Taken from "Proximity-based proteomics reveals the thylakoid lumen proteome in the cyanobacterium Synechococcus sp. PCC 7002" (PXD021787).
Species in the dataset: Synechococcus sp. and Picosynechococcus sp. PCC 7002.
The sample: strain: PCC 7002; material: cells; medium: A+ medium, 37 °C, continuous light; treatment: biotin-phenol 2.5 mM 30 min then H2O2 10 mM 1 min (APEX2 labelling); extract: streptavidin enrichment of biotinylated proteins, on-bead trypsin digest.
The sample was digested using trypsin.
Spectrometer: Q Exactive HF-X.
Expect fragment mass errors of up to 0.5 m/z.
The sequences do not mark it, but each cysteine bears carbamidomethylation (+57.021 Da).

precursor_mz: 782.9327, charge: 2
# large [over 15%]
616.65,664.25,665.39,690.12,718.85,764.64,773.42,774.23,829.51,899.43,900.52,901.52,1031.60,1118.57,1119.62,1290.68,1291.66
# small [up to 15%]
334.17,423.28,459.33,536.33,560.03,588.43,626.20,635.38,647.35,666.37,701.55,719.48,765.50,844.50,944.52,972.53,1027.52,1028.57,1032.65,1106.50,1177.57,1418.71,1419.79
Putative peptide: GEFISSDKLEALKK (very strong, 99%)
Mods: none; Calculated monoisotopic mass: 1563.8508 Da; Precursor mass error: +0.0 ppm; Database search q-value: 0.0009; From protein: C-phycocyanin subunit beta (cpcB, P03944); Position in protein: 16-29; Order taken from the database: G1-E2
Fragment assignments: 459.33 (y4); 588.43 (y5 +E); 701.55 (y6 +L); 829.51 (y7 +K); 944.52 (y8 +D); 1031.60 (y9 +S); 1118.57 (y10 +S); 560.03 (y10(2+)); 616.65 (y11(2+) +I); 690.12 (y12(2+) +F); 334.17 (b3 +GEF); 1106.50 (b10); 1177.57 (b11 +A); 1290.68 (b12 +L); 1418.71 (b13 +K); 774.23 (precursor-H2O(2+)); 1032.65 (y9 iso1); 1119.62 (y10 iso1); 1291.66 (b12 iso1); 1419.79 (b13 iso1)